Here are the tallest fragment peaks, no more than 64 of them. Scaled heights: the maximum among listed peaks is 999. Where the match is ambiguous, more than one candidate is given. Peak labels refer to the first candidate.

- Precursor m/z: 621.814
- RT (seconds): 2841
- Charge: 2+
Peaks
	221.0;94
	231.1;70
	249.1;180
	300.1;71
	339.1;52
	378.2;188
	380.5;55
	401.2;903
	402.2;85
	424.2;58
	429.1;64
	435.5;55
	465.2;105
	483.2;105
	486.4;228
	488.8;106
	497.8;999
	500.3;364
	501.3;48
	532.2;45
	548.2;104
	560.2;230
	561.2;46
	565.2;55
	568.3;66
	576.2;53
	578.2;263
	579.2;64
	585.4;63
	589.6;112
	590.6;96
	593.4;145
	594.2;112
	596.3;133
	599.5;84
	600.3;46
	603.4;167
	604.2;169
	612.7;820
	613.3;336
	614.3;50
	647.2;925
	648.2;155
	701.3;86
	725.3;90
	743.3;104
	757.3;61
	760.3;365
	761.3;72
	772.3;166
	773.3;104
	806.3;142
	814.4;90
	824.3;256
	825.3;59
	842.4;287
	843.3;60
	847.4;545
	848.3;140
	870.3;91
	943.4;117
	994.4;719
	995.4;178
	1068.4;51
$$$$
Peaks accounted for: [(221.0, "a2"), (231.1, "b2-H2O"), (249.1, "b2"), (378.2, "b3-H2O"), (401.2, "y3"), (402.2, "y3 isotope"), (424.2, "y7^2+"), (465.2, "b4-H2O"), (483.2, "b4"), (497.8, "y8^2+"), (500.3, "y4"), (501.3, "y4 isotope"), (548.2, "y9^2+"), (568.3, "a5"), (578.2, "b5-H2O"), (579.2, "b5-H2O isotope"), (596.3, "b5"), (612.7, "precursor-H2O^2+"), (647.2, "y5"), (648.2, "y5 isotope"), (725.3, "b6-H2O"), (743.3, "b6"), (760.3, "y6"), (761.3, "y6 isotope"), (814.4, "a7"), (824.3, "b7-H2O"), (842.4, "b7"), (843.3, "b7 isotope"), (847.4, "y7"), (848.3, "y7 isotope"), (994.4, "y8"), (995.4, "y8 isotope"), (1068.4, "b9")]
Peptide candidates:
* FTFSIM[+15.9949]VPER (very strong)
Modifications: oxidation on M6
Formula: C57H87N13O16S
Calculated monoisotopic mass: 1241.6114 Da
Matched intensity: 73%
Bonds covered: 8 of 9
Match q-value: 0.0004

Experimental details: The sample: run type: standard; material: synthetic tryptic peptide pool. Fragment spectra were generated by CID and measured on Orbitrap Fusion ETD. Expect fragment mass errors of up to 0.5 m/z. The sample consists of synthetic peptides.